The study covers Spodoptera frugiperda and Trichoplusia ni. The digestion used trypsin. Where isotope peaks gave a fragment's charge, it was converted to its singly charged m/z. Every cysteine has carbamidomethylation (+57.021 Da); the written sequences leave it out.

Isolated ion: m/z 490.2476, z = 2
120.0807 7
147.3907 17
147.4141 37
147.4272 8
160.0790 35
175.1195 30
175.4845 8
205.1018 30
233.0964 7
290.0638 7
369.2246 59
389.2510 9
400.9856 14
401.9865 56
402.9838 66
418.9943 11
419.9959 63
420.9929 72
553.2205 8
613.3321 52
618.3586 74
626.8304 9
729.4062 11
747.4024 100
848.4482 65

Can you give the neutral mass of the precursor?
Neutral mass: 978.481 Da; formula: (m/z − 1.00728) × 2.

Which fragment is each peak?
| m/z | ion |
|---|---|
| 175.1195 | y1 +R |
| 389.2510 | y3 +TI |
| 618.3586 | y6 +GTA |
| 747.4024 | y7 +E |
| 848.4482 | y8 +T |
| 233.0964 | b2 +MT |
| 205.1018 | a2 |

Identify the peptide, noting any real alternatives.
MTEGTATIR (99%)

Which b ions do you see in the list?
b2.

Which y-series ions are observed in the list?
y1, y3, y6, y7 and y8.